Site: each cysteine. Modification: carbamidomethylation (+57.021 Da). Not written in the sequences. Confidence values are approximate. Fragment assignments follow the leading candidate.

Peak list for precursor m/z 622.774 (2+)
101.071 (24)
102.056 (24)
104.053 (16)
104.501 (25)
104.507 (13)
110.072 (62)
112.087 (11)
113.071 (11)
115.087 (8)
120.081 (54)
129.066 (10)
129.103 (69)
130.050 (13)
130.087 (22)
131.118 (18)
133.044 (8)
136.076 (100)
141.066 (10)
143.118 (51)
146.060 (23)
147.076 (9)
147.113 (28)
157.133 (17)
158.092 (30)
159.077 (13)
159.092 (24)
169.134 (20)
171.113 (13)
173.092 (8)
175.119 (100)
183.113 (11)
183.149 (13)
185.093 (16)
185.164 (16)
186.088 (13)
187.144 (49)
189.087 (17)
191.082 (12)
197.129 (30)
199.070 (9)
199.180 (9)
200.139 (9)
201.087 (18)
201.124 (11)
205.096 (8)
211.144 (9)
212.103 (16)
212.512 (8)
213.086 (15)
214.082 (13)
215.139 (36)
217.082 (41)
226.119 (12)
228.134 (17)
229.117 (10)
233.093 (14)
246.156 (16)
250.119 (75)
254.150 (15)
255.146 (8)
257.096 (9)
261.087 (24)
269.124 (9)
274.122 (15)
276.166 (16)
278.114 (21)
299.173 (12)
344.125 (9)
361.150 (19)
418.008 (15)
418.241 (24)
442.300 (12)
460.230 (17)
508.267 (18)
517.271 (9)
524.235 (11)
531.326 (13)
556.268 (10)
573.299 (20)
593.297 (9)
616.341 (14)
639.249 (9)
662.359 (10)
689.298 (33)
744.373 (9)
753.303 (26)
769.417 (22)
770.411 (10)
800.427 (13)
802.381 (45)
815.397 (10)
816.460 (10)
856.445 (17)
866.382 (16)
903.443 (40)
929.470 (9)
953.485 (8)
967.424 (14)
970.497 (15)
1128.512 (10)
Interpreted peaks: imm. M (104.05) | imm. R-NH3 (112.09) | imm. Y (136.08) | y1-NH3 (158.09) | y1 (175.12) | y2 (246.16) | a2 (250.12) | b2-NH3 (261.09) | b2 (278.11) | b3-H2O (361.15) | y4 (524.24) | y5 (639.25) | y6 (753.30) | y7 (866.38) | y8 (967.42)
Peptide call: NYTINDM[+15.9949]MAR
Confidence in the match: 0.65
Other contenders: NYTINDMM[+15.9949]AR (confidence 0.35)

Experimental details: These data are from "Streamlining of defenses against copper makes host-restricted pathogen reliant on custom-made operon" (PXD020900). The material is from Bordetella bronchiseptica. The study examines how Bordetella species cope with copper excess. Bacteria grown in Stainer-Scholte medium with or without 2 mM CuSO4 were analysed by shotgun proteomics of soluble and insoluble fractions to find copper-induced proteins. Recorded for this sample: material: cells; medium: Stainer-Scholte medium. Proteins were subjected to digestion with trypsin. The peptides were measured on Q Exactive.